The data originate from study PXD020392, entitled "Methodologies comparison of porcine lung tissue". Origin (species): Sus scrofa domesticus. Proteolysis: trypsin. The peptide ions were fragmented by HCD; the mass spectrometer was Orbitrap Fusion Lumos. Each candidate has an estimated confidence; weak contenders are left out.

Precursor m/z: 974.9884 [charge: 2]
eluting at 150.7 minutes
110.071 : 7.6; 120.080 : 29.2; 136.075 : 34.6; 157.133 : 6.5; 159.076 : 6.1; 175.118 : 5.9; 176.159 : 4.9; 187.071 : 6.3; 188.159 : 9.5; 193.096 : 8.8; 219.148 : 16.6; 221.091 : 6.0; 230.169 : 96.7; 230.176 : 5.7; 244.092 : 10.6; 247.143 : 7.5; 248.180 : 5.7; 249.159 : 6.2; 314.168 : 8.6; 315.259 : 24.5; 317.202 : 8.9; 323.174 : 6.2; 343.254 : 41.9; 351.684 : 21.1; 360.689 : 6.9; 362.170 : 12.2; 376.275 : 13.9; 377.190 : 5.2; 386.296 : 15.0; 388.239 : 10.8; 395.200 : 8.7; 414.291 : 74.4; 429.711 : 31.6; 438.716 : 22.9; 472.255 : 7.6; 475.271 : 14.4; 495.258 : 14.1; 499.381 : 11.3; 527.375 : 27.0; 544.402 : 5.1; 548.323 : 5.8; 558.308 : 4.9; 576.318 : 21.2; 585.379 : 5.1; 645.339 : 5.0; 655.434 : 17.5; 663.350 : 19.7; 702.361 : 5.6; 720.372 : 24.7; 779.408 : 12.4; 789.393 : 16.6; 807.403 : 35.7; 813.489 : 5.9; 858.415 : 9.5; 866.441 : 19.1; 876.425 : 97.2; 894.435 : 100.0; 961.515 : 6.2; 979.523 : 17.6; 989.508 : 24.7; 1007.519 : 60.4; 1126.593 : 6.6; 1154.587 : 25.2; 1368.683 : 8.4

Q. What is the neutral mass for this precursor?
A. M = (m/z − 1.00728) × 2 = 1947.962 Da.

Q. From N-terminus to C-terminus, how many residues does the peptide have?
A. 18 residues.

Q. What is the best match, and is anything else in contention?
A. [TMT6plex]-SASTSGSSIFVDAGYLAS
Conf.: 0.99

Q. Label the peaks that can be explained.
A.
| m/z | ion |
|---|---|
| 120.080 | imm F |
| 136.075 | imm Y |
| 159.076 | y2-H2O |
| 187.071 | internal DA |
| 193.096 | internal GY-CO |
| 219.148 | internal FV-CO |
| 221.091 | internal GY |
| 230.169 | whole tag |
| 244.092 | internal DAG |
| 247.143 | internal FV |
| 317.202 | b1 |
| 362.170 | internal FVD |
| 388.239 | b2 |
| 475.271 | b3 |
| 548.323 | a4 |
| 558.308 | b4-H2O |
| 576.318 | b4 |
| 645.339 | b5-H2O |
| 663.350 | b5 |
| 702.361 | b6-H2O |
| 720.372 | b6 |
| 779.408 | a7 |
| 789.393 | b7-H2O |
| 807.403 | b7 |
| 866.441 | a8 |
| 876.425 | b8-H2O |
| 894.435 | b8 |
| 979.523 | a9 |
| 989.508 | b9-H2O |
| 1007.519 | b9 |
| 1126.593 | a10 |
| 1154.587 | b10 |
| 1368.683 | b12 |